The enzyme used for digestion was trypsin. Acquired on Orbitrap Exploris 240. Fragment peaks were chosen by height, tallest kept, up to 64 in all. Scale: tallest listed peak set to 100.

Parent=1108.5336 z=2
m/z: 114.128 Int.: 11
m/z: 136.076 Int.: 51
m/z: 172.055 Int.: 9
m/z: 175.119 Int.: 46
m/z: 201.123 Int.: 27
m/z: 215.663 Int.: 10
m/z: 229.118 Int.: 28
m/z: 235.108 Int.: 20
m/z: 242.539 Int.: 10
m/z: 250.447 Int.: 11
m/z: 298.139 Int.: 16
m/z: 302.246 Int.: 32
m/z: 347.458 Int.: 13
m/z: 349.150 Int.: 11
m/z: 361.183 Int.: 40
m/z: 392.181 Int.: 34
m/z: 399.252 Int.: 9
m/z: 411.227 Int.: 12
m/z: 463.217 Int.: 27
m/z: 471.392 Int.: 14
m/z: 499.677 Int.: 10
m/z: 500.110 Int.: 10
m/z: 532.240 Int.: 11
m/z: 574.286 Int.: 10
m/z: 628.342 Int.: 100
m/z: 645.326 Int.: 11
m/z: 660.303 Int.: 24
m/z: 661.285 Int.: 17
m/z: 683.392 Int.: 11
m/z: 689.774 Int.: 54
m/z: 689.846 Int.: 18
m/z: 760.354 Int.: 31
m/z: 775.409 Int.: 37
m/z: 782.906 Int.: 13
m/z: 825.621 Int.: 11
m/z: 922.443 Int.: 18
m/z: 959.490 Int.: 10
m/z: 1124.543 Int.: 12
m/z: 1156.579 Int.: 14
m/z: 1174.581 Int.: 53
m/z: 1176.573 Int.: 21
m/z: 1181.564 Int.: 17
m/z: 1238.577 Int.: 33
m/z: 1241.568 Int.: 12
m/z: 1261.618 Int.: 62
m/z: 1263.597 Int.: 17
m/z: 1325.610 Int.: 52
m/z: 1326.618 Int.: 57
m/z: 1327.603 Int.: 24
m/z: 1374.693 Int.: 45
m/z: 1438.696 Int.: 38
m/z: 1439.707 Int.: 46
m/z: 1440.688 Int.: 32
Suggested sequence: DLYANTVLSGGTTM[Oxidation]FPGIADR via the M+1 peak [80%]; alternatively DLYADTVLSGGTTMYPGIADR [10%]
Measured neutral mass: 2215.053 Da (M+1 peak)
Peak annotations (first sequence):
136.076: immonium Y
175.119: y1
201.123: a2
229.118: b2
235.108: YA internal
349.150: YAN internal
361.183: y3
392.181: b3
463.217: b4
628.342: y6
660.303: b6-H2O
661.285: b6-NH3
760.354: b7-NH3
775.409: y7
922.443: y8
959.490: b9-H2O
1124.543: y10
1174.581: b12-H2O
1181.564: y11
1238.577: y12
1261.618: y13-CH4SO
1325.610: y13
1326.618: y13 13C
1374.693: y14-CH4SO
1438.696: y14
1439.707: y14 13C